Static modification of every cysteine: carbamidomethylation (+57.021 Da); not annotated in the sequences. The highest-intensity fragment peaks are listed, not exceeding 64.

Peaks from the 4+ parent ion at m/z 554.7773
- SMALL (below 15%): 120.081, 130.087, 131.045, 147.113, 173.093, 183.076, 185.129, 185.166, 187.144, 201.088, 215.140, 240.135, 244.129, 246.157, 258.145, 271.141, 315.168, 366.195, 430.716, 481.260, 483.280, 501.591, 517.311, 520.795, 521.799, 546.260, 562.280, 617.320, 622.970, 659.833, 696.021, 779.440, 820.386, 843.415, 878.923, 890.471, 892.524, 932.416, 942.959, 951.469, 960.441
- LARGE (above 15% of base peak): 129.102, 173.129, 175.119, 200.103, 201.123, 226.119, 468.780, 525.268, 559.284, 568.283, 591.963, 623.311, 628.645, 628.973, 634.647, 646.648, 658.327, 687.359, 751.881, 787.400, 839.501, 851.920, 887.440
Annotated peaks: 887.440 y15^2, 658.327 y17^3, 591.963 y15^3, 787.400 y13^2, 851.920 y14^2, 226.119 b2-H2O, 687.359 y11^2, 200.103 internal-AQ, 623.311 y10^2, 751.881 y12^2, 175.119 y1, 634.647 y16^3, 559.284 y9^2, 525.268 y13^3, 568.283 y14^3, 246.157 y2, 244.129 b2, 878.923 y15-NH3^2, 240.135 internal-EK-H2O, 183.076 internal-AE-H2O, 696.021 y18^3, 942.959 y16-NH3^2, 315.168 b3, 430.716 y7^2, 201.088 internal-AE, 951.469 y16^2, 366.195 y6^2, 271.141 internal-AQA, 131.045 b1, 185.129 internal-LA, 258.145 internal-EK, 501.591 y12^3, 173.093 internal-AE-CO
Likeliest peptide: [+43.0058]-SLAQAEAEKQKEEAEREAR 99%
Mods: carbamylation on the N-terminus
Elemental formula: C89H150N30O36
Calculated mass: 2215.0829 Da
Precursor error: -1.3 ppm
Intensity explained: 58%
Observed mass: 2215.080 Da
Stretches of unproven order: K11-E12, A14-E17

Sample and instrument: Source organism: Homo sapiens. The protease here was trypsin. Which fragmentation method? HCD.